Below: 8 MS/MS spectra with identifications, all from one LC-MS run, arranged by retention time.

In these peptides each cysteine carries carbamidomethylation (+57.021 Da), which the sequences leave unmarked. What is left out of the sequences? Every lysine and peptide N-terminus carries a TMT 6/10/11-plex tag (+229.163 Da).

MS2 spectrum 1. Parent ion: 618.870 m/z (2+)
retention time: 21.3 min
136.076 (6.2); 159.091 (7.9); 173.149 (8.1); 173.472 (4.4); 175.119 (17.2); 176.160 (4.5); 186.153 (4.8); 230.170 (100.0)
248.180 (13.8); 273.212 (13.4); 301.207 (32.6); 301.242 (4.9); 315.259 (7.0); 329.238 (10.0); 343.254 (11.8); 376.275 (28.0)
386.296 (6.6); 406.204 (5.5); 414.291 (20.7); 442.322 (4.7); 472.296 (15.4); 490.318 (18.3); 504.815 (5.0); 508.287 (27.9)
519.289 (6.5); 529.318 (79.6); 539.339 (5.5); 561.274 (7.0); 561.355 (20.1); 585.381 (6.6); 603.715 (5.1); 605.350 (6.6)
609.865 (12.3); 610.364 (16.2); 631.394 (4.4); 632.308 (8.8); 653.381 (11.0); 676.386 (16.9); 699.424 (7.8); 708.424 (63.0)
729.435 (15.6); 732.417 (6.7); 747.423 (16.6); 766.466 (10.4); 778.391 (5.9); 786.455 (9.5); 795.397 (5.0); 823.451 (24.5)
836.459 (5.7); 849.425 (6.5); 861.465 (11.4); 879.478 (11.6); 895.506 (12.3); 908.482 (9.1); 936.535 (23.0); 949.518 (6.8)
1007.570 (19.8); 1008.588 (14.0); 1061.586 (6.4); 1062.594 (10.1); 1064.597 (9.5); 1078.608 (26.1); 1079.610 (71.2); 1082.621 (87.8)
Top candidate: ALDFANK 99%
Matched intensity: 47%
Assigned peaks: 230.170: tag ion | 273.212: a1 | 301.207: b1 | 376.275: y1 | 386.296: a2 | 414.291: b2 | 490.318: y2 | 529.318: b3 | 561.355: y3 | 609.865: parent-18^2 | 610.364: parent-18^2 M+1 | 676.386: b4 | 708.424: y4 | 747.423: b5 | 823.451: y5 | 861.465: b6 | 936.535: y6

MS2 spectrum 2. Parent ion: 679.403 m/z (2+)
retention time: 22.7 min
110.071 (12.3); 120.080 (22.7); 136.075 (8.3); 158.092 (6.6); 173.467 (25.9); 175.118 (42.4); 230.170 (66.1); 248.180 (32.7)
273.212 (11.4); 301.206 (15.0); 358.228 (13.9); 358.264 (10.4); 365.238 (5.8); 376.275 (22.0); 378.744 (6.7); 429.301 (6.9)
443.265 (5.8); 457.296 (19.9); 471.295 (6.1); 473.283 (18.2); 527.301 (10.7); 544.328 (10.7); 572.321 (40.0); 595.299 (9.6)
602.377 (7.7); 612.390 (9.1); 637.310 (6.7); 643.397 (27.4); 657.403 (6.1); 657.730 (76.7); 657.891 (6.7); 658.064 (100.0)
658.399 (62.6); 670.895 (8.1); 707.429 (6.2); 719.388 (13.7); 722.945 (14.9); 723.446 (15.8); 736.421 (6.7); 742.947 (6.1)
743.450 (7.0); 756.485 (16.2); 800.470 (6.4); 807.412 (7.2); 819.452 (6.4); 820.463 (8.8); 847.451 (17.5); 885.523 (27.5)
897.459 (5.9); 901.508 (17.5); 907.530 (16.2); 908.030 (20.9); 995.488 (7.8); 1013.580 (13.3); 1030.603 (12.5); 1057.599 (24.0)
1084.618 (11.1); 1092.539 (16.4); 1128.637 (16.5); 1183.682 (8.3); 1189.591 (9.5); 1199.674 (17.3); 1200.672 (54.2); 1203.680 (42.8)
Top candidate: AGVSVLEQAVR 99%
Matched intensity: 30%
Assigned peaks: 158.092: y1-17 | 175.118: y1 | 230.170: tag ion | 273.212: a1 | 301.206: b1 | 358.228: b2 | 429.301: a3 | 457.296: b3 | 473.283: y4 | 544.328: b4 | 643.397: b5 | 670.895: parent-17^2 | 756.485: b6 | 885.523: b7 | 901.508: y8 | 1013.580: b8 | 1057.599: y10 | 1084.618: b9 | 1183.682: b10
Likely also present: GAVDFQPPSTGLGNYAGR (3+), giving 572.321: b4 | 719.388: b5 | 807.412: y8 | 847.451: b6 | 995.488: y10 | 1092.539: y11 | 1189.591: y12

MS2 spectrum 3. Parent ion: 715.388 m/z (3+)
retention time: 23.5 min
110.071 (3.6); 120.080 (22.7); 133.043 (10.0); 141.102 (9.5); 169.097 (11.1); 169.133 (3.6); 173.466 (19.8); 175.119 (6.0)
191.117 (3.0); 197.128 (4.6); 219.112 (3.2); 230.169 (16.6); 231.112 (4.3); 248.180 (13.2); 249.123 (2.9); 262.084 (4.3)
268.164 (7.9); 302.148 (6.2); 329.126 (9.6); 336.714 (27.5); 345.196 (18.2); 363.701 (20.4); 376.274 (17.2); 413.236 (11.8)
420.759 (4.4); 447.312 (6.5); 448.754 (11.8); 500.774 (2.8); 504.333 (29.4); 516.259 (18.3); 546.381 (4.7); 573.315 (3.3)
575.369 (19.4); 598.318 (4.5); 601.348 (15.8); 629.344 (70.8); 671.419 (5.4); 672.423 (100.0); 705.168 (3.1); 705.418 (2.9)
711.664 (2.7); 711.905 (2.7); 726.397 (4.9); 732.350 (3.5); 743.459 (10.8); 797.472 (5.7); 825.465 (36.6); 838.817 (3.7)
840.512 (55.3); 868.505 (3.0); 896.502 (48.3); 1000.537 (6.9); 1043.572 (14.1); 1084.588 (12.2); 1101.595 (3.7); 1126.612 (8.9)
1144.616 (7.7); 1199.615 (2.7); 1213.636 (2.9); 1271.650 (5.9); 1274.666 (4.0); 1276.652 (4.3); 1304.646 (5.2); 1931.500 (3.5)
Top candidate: DGNIPVAFTCPAPAGAK 99%
Matched intensity: 80%
Assigned peaks: 120.080: immonium F | 133.043: immonium C(cam) | 141.102: internal PA-28 | 169.097: internal PA | 169.133: internal PV-28 | 191.117: internal AF-28 | 197.128: internal PV | 219.112: internal AF | 230.169: tag ion | 231.112: internal FT-18 | 249.123: internal FT | 262.084: internal TC | 268.164: internal PVA | 329.126: internal CPA | 336.714: y5^2 | 345.196: b1 | 376.274: y1 | 420.759: y7^2 | 447.312: y2 | 500.774: y8^2 | 504.333: y3 | 516.259: b3 | 575.369: y4 | 601.348: a4 | 629.344: b4 | 672.423: y5 | 726.397: b5 | 743.459: y6 | 797.472: a6 | 825.465: b6 | 840.512: y7 | 868.505: a7 | 896.502: b7 | 1000.537: y8 | 1043.572: b8 | 1101.595: y9 | 1126.612: b9-18 | 1144.616: b9 | 1276.652: a10 | 1304.646: b10

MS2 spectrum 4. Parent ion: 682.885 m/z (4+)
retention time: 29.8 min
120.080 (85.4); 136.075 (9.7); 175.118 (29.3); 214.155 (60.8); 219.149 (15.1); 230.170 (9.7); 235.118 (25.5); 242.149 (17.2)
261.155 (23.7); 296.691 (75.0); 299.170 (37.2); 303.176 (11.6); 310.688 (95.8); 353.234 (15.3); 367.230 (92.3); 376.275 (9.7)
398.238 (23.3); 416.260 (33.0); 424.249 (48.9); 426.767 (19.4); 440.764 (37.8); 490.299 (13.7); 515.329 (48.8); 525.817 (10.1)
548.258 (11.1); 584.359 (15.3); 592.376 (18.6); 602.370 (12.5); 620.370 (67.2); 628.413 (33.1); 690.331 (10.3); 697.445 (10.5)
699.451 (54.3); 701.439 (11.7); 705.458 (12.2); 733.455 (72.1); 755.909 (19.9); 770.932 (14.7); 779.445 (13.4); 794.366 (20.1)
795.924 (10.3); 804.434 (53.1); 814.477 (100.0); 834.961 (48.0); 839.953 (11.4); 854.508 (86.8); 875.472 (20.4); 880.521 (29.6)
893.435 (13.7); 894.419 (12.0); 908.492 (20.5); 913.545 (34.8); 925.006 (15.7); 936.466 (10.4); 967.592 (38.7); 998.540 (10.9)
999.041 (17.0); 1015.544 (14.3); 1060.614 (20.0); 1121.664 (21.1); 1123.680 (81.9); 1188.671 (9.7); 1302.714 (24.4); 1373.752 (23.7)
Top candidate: HGPVLFVAAPHANQFVDALVLQR 99%
Matched intensity: 73%
Assigned peaks: 120.080: immonium F | 175.118: y1 | 214.155: internal LQ-28 | 230.170: tag ion | 235.118: internal PH | 242.149: internal LQ | 261.155: b3^2 | 303.176: y2 | 310.688: b4^2 | 367.230: b1 | 416.260: y3 | 424.249: b2 | 440.764: b6^2 | 490.299: b7^2 | 515.329: y4 | 525.817: b8^2 | 548.258: internal PHANQ | 592.376: a4 | 620.370: b4 | 628.413: y5 | 699.451: y6 | 705.458: a5 | 733.455: b5 | 755.909: y13^2 | 770.932: b13^2 | 795.924: y14-17^2 | 804.434: y14^2 | 814.477: y7 | 834.961: b14^2 | 839.953: y15^2 | 875.472: y16^2 | 880.521: b6 | 908.492: b15^2 | 913.545: y8 | 925.006: y17^2 | 998.540: y18^2 | 999.041: y18^2 M+1 | 1015.544: b17^2 | 1060.614: y9 | 1121.664: b9 | 1188.671: y10 | 1302.714: y11 | 1373.752: y12

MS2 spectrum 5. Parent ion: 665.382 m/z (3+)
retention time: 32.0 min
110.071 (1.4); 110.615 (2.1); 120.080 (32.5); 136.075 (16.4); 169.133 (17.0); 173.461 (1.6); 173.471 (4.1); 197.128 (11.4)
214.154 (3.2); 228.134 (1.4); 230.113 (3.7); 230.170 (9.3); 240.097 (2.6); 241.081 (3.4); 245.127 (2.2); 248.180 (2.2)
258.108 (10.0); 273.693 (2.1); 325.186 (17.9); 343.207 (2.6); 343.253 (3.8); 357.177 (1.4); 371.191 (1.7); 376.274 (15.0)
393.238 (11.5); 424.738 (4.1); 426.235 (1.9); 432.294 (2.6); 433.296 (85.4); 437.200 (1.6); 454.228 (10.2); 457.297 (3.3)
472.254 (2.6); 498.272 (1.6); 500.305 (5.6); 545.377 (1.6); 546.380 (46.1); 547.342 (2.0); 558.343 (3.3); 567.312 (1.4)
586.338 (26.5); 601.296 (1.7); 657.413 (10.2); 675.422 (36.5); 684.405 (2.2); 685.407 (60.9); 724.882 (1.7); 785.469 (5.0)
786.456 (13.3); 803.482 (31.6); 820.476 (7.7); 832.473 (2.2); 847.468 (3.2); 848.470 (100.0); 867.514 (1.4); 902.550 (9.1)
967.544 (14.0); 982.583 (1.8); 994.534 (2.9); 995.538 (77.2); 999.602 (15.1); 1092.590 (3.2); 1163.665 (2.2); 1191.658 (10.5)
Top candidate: LNEVYFPVQELGK 99%
Matched intensity: 94%
Assigned peaks: 120.080: immonium F | 136.075: immonium Y | 169.133: internal PV-28 | 197.128: internal PV | 228.134: internal VQ | 230.113: internal QE-28 | 230.170: tag ion | 240.097: internal QE-18 | 245.127: internal FP | 258.108: internal QE | 273.693: y3^2 | 325.186: internal PVQ | 343.253: b1 | 357.177: internal VQE | 371.191: internal QEL | 376.274: y1 | 393.238: y5-18^2 | 433.296: y2 | 454.228: internal PVQE | 457.297: b2 | 472.254: internal FPVQ | 500.305: y7^2 | 546.380: y3 | 558.343: a3 | 567.312: internal PVQEL | 586.338: b3 | 657.413: y4-18 | 675.422: y4 | 685.407: b4 | 785.469: y5-18 | 786.456: y5-17 | 803.482: y5 | 820.476: a5 | 848.470: b5 | 902.550: y6 | 967.544: a6 | 982.583: y7-17 | 995.538: b6 | 999.602: y7 | 1092.590: b7 | 1163.665: a8 | 1191.658: b8

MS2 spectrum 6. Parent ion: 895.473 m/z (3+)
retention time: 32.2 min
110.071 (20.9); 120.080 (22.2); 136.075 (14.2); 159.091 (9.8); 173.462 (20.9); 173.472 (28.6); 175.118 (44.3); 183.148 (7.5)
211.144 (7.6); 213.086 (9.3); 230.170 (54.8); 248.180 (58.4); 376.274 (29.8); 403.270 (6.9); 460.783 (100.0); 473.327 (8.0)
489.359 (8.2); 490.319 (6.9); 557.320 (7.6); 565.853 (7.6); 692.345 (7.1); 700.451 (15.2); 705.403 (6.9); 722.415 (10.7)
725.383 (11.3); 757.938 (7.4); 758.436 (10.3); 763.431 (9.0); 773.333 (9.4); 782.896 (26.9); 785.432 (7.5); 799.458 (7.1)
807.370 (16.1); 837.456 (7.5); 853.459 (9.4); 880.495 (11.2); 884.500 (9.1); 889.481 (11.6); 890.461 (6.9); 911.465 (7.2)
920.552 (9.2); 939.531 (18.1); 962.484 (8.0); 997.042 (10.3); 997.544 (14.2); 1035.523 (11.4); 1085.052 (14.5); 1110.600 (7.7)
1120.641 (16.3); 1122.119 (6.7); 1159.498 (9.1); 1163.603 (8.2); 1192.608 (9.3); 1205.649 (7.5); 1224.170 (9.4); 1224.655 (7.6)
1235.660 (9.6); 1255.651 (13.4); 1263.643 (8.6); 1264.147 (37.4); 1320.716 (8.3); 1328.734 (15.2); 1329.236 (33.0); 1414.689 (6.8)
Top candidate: AFEDDVAKDDSLGTFVLLDR 90%
Matched intensity: 31%
Assigned peaks: 120.080: immonium F | 175.118: y1 | 230.170: tag ion | 692.345: b4 | 725.383: b9^2 | 782.896: b10^2 | 807.370: b5 | 911.465: b13^2 | 939.531: y15^2 | 997.042: y16^2 | 997.544: y16^2 M+1 | 1035.523: b15^2 | 1085.052: b16^2 | 1120.641: y10 | 1192.608: y19^2 | 1235.660: y11 | 1255.651: b19^2

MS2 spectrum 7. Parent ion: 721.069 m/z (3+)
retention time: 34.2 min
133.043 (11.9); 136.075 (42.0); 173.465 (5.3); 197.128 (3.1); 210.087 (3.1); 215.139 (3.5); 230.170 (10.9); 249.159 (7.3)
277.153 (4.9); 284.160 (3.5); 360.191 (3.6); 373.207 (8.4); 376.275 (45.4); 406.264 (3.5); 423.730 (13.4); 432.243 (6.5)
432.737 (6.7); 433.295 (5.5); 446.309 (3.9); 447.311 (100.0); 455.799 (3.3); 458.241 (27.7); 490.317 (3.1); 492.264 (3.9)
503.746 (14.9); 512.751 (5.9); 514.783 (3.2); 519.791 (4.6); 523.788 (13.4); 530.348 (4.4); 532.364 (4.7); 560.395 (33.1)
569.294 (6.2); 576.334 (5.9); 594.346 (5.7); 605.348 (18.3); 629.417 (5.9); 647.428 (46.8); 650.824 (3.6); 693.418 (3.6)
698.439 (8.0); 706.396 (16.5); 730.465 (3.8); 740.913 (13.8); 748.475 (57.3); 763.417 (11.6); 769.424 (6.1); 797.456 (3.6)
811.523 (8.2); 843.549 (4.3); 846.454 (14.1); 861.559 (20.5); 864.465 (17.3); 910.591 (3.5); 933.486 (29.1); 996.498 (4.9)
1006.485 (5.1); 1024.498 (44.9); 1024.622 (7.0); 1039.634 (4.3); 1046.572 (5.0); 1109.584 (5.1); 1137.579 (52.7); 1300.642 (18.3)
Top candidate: DFLTGTCLYLTSLAK 99%
Matched intensity: 72%
Assigned peaks: 133.043: immonium C(cam) | 136.075: immonium Y | 197.128: internal LT-18 | 215.139: internal LT | 230.170: tag ion | 249.159: internal LY-28 | 277.153: internal LY | 373.207: internal LTGT | 376.275: y1 | 447.311: y2 | 492.264: b2 | 560.395: y3 | 605.348: b3 | 629.417: y4-18 | 647.428: y4 | 706.396: b4 | 730.465: y5-18 | 748.475: y5 | 763.417: b5 | 843.549: y6-18 | 846.454: b6-18 | 861.559: y6 | 864.465: b6 | 996.498: a7 | 1006.485: b7-18 | 1024.498: b7 | 1024.622: y7 | 1109.584: a8 | 1137.579: b8 | 1300.642: b9
Likely also present: VIAGQLVEVESLVAM[+15.9949]K (3+), giving 594.346: y3 | 693.418: y4 | 698.439: b5 | 811.523: b6 | 910.591: b7 | 1039.634: b8

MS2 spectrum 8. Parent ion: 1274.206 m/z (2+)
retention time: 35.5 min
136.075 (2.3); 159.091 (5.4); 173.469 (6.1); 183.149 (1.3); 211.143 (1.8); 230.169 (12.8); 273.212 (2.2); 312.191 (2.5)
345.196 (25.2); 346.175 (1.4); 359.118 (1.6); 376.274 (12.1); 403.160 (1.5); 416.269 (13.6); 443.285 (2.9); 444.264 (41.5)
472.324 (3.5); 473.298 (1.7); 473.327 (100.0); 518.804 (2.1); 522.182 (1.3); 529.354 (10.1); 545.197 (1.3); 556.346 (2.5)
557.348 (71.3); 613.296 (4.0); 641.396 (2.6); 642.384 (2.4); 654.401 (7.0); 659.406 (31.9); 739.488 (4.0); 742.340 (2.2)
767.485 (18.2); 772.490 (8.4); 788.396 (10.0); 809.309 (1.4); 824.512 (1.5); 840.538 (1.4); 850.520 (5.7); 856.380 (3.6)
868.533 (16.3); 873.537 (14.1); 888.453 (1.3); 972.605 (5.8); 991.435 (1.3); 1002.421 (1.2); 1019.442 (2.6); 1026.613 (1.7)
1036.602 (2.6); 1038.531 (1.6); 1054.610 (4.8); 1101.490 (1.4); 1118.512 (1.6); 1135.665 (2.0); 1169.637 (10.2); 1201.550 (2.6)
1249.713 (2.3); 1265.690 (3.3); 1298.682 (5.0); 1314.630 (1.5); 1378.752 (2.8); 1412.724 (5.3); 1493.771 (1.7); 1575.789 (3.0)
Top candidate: DVLPLTWDENYVTLWPK 90%
Matched intensity: 90%
Assigned peaks: 136.075: immonium Y | 159.091: immonium W | 183.149: internal LP-28 | 211.143: internal LP | 230.169: tag ion | 312.191: internal PLT | 345.196: b1 | 359.118: internal DEN | 376.274: y1 | 403.160: internal TWD | 416.269: a2 | 444.264: b2 | 473.327: y2 | 522.182: internal DENY | 529.354: a3 | 545.197: internal WDEN | 557.348: b3 | 613.296: internal PLTWD | 641.396: y3-18 | 642.384: y3-17 | 654.401: b4 | 659.406: y3 | 739.488: a5 | 742.340: internal PLTWDE | 767.485: b5 | 772.490: y4 | 840.538: a6 | 850.520: b6-18 | 868.533: b6 | 873.537: y5 | 972.605: y6 | 1026.613: a7 | 1036.602: b7-18 | 1054.610: b7 | 1135.665: y7 | 1169.637: b8 | 1249.713: y8 | 1265.690: parent-17^2 | 1298.682: b9 | 1378.752: y9 | 1412.724: b10 | 1493.771: y10 | 1575.789: b11

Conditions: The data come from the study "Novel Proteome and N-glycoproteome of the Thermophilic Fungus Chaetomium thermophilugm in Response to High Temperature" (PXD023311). Organism: Thermochaetoides thermophila. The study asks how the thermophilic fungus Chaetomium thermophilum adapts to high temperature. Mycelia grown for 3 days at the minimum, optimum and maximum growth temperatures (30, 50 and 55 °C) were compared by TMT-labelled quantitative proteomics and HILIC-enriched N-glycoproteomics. The sample: strain: CGMCC 3.17990; material: mycelium; medium: CCM medium; time: 3 days growth; temperature: 30, 50 and 55 °C mixed in one TMT set; fraction: 10. Proteolysis: trypsin. The instrument in this experiment was Q Exactive Plus; ions were fragmented by HCD.